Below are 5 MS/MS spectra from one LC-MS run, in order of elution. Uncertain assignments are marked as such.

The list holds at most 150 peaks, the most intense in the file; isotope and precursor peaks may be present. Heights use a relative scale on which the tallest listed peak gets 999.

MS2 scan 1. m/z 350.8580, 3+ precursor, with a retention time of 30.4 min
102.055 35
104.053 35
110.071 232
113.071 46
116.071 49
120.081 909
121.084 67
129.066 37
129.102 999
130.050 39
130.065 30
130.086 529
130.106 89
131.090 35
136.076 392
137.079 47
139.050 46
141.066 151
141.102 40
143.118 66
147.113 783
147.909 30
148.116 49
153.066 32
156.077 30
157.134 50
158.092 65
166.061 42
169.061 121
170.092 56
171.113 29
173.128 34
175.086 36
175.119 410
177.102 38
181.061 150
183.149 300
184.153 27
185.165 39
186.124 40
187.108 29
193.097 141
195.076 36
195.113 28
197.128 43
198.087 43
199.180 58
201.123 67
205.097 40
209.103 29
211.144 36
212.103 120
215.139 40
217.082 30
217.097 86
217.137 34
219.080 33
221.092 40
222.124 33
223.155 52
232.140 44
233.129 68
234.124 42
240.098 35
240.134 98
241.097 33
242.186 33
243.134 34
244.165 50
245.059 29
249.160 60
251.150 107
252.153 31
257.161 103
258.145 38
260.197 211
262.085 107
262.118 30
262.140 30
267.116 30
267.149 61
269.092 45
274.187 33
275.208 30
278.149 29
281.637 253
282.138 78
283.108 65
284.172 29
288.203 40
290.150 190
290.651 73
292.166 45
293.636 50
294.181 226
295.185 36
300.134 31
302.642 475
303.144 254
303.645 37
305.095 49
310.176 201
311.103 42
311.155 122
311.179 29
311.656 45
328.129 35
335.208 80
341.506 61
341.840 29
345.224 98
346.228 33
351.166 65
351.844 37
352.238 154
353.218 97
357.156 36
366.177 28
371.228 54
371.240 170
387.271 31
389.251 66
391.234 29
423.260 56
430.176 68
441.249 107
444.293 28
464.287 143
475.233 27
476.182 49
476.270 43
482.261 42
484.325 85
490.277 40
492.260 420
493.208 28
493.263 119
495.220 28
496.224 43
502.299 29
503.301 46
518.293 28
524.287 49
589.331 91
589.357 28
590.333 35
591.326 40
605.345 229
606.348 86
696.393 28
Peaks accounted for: none
Best hit: no confident match
Precursor neutral mass: 1049.552 Da

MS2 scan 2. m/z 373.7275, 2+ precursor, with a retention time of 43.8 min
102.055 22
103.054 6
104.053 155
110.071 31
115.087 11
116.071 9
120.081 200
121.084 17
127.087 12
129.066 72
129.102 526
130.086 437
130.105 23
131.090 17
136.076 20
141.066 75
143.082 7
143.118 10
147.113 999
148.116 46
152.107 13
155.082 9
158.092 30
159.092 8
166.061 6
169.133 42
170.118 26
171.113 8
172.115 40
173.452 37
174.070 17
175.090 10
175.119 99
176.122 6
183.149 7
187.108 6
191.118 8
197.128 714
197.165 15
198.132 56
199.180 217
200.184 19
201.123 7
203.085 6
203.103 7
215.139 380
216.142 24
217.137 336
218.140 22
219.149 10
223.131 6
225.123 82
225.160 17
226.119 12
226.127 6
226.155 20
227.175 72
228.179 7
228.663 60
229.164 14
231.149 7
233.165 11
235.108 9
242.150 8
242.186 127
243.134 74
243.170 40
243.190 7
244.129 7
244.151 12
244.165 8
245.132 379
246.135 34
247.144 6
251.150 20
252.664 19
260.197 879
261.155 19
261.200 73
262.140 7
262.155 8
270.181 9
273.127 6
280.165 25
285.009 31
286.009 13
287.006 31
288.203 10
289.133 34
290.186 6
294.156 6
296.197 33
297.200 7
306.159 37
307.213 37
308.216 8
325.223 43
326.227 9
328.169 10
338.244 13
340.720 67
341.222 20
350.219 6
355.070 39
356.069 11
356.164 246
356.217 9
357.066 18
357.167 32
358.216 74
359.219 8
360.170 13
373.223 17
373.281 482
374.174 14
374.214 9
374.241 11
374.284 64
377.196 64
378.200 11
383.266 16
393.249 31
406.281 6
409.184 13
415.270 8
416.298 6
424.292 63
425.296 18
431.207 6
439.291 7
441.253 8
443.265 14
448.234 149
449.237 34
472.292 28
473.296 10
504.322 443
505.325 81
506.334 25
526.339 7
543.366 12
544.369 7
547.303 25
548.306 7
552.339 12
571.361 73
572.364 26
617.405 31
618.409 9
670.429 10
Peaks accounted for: none
Best hit: no confident match
Precursor neutral mass: 745.440 Da

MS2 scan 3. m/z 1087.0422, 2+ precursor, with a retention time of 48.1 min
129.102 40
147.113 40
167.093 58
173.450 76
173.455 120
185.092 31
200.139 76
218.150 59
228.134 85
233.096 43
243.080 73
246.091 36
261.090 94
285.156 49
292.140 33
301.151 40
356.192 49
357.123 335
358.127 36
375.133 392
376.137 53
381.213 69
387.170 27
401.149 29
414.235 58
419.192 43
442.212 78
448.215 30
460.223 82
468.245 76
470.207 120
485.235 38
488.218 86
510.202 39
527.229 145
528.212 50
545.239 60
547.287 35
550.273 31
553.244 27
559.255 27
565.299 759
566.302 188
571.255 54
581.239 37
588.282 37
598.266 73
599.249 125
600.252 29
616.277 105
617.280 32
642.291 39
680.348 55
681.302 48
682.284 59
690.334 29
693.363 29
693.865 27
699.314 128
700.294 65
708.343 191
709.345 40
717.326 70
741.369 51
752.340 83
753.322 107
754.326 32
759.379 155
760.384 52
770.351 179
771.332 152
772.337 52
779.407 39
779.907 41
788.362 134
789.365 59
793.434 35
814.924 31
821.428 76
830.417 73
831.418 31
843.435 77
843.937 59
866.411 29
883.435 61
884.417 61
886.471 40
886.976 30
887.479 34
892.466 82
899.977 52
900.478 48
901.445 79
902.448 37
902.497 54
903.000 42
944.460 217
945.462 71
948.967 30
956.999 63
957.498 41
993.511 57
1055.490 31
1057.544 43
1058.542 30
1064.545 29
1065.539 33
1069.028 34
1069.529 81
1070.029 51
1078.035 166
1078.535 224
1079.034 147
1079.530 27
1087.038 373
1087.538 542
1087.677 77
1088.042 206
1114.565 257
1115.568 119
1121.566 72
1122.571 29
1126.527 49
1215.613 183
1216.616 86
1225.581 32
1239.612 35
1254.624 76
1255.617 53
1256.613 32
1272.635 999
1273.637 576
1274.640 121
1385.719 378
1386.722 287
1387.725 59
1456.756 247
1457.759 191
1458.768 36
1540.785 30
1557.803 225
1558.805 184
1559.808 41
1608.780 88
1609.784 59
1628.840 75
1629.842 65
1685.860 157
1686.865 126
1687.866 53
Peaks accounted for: none
Best hit: none found
Precursor neutral mass: 2172.070 Da

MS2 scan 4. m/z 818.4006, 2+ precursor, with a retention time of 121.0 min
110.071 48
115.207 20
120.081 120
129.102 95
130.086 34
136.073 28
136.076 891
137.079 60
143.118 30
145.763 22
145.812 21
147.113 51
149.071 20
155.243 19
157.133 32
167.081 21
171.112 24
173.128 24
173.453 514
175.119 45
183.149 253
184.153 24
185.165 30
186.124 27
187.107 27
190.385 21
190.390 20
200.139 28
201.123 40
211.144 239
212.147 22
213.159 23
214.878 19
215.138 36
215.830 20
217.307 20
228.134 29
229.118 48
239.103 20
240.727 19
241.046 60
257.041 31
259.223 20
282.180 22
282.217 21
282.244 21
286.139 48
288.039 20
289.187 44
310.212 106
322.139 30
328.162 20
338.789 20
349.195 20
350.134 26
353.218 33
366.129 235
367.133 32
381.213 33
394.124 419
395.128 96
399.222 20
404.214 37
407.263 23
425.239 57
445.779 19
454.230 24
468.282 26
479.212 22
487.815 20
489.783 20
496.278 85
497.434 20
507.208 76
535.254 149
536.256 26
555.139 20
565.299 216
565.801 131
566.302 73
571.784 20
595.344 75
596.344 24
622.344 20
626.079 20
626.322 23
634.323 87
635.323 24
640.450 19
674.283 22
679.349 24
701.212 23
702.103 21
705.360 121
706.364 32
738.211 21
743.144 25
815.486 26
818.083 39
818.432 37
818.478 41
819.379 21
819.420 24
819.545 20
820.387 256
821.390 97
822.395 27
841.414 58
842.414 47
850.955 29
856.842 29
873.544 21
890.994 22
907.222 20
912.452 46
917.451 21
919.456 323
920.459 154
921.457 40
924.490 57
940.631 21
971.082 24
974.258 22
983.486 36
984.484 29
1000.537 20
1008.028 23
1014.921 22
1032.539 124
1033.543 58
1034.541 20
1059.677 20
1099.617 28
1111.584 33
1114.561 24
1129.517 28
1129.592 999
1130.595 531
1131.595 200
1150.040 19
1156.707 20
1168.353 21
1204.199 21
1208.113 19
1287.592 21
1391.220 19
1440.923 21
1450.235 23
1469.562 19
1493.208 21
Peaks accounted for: none
Best hit: unknown
Precursor neutral mass: 1634.787 Da

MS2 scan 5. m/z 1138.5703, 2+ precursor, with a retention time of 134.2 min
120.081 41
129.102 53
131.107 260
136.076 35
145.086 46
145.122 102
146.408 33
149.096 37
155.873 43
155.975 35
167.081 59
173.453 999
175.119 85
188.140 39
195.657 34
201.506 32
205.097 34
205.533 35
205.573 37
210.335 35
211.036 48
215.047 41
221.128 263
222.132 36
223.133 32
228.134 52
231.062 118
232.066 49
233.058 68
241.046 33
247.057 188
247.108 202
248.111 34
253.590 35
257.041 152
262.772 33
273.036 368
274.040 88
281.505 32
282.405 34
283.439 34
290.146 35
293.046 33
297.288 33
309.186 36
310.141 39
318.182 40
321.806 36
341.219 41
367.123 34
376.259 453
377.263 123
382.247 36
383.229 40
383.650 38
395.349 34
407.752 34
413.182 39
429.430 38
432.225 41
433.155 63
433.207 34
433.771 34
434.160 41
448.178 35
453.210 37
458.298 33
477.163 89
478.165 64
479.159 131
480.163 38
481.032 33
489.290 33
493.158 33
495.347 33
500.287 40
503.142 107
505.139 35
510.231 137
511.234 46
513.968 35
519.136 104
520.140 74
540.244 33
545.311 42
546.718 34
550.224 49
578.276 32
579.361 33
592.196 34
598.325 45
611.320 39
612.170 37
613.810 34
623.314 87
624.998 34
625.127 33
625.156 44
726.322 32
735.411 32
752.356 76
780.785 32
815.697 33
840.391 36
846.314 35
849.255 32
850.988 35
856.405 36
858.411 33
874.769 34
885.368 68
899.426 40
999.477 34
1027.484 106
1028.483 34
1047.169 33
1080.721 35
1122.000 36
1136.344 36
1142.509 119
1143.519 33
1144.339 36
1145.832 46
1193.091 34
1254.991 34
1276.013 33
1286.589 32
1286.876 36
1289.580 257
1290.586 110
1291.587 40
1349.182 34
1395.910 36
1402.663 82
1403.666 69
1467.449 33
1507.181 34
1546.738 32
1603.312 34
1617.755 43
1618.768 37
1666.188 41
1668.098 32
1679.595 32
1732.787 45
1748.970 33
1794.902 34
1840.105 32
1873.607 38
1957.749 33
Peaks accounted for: none
Best hit: no peptide assigned
Precursor neutral mass: 2275.126 Da

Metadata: Species in the dataset: Sulfurospirillum multivorans and Sulfurospirillum cavolei NBRC 109482. Conditions of this sample: material: cells; extract: crude extract, short SDS gel cleanup. Peptides were generated by digestion with trypsin. MS instrument: Orbitrap Fusion | fragmentation: HCD.